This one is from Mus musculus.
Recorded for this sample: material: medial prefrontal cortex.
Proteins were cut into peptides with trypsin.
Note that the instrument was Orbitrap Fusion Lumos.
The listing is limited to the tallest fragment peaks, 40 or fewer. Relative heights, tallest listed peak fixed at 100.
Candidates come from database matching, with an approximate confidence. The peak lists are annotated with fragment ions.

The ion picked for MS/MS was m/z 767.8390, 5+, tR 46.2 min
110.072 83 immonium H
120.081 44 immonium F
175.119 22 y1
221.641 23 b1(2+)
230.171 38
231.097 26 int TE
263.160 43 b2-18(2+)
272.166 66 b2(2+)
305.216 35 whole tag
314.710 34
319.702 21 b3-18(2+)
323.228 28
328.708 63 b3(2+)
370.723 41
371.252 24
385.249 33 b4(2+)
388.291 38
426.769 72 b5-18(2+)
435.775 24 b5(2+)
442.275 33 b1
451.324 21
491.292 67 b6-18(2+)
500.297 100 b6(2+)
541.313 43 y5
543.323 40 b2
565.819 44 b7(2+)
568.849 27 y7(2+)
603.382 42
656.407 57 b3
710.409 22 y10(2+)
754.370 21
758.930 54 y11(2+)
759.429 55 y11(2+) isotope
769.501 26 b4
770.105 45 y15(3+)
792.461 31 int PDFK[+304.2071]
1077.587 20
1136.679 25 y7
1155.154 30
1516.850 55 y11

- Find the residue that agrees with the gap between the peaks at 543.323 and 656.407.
  Here the gap is 113.084, a match for leucine or isoleucine (L/I) with its residue mass of 113.084.

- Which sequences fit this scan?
    [+304.2071]-HTLITEMVALNPDFK[+304.2071]PPADYK[+304.2071]PPATR [near certain]

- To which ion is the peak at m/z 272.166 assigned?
  The m/z 272.166 peak is b2(2+), meaning the first 2 residues (HT), charge 2+.

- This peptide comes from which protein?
  Splicing factor 1 (Sf1, Q64213), residues 110 to 135.